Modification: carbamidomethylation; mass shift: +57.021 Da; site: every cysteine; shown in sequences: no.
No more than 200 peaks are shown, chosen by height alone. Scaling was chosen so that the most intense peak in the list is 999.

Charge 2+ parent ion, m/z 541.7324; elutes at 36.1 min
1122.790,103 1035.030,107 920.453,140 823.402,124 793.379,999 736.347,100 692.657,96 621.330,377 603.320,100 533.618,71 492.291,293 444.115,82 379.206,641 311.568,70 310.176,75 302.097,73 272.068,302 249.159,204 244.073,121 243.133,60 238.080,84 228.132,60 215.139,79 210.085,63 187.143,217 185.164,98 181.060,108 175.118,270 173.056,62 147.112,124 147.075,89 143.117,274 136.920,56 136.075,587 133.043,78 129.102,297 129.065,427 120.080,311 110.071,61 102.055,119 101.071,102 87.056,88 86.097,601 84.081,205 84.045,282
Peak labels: y1 = 175.118 | y3 = 379.206 | y4 = 492.291 | y5 = 621.330 | y7 = 793.379 | y5-H2O = 603.320 | b2-H2O = 272.068 | b4-H2O = 444.115 | a1 = 102.055 | int. GD = 173.056 | int. EL-CO = 215.139 | int. EL = 243.133 | int. GDE = 302.097 | imm(E-H2O) = 84.045 | imm(L/I) = 86.097 | imm(F) = 120.080 | imm(C(cam)) = 133.043
Putative IDs:
1. ECGDELGFR, very high
Modified residues: only the fixed ones; Calculated mass: 1081.4499 Da; Mass error: +0.4 ppm; Explained intensity: 53%; Protein: Uncharacterized protein (GSPATT00034697001, A0C352); Location: 55-63; Protein's organism: Paramecium tetraurelia; Order not shown by the fragments: E1-C2, G3-D4, G7-F8

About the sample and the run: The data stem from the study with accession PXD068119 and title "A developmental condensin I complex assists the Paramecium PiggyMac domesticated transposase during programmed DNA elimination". The sample was taken from Paramecium tetraurelia. Proteins were subjected to digestion with trypsin. The mass spectrometer was timsTOF Pro 2.